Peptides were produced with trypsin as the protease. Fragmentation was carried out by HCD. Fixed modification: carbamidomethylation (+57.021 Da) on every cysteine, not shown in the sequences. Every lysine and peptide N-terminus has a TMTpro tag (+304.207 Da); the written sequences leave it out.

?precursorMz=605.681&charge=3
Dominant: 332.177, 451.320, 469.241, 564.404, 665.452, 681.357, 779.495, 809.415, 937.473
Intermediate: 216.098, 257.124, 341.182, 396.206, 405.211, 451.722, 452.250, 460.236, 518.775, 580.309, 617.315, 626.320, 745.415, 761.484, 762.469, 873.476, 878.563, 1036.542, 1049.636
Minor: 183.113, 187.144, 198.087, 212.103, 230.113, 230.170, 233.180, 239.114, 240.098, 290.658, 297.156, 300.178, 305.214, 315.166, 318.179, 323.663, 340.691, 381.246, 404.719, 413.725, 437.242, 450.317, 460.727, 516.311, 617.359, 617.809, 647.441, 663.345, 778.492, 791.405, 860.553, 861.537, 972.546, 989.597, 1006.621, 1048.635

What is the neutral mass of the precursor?
By the relation M = (m/z − 1.00728) × 3, M is 1814.021 Da.

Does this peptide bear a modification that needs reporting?
Yes, this peptide has oxidation on M1.

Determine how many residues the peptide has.
10 residues long.

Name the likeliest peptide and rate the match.
1. M(ox)QTQQVNTLK (prob. 99%)

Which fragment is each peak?
int. NT-H2O at 198.087, int. QT-H2O at 212.103, int. NT at 216.098, int. QT at 230.113, int. QQ at 257.124, int. VNT-H2O at 297.156, whole tag at 305.214, int. VNT at 315.166, y4-H2O++ at 381.246, y1 at 451.320, b1 at 452.250, b2-CH4SO at 516.311, y2 at 564.404, b2 at 580.309, b3-CH4SO at 617.359, y3-H2O at 647.441, b3-H2O at 663.345, y3 at 665.452, b3 at 681.357, b4-CH4SO at 745.415, y4-H2O at 761.484, y4-NH3 at 762.469, y4 at 779.495, b4-H2O at 791.405, b4 at 809.415, y5-H2O at 860.553, y5-NH3 at 861.537, b5-CH4SO at 873.476, y5 at 878.563, b5 at 937.473, b6-CH4SO at 972.546, y6-NH3 at 989.597, y6 at 1006.621, b6 at 1036.542

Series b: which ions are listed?
b1, b2, b3, b4, b5 and b6.

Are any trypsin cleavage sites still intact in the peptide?
No, none.

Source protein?
Rho-associated protein kinase 2 (Rock2, P70336), residues 812 to 821.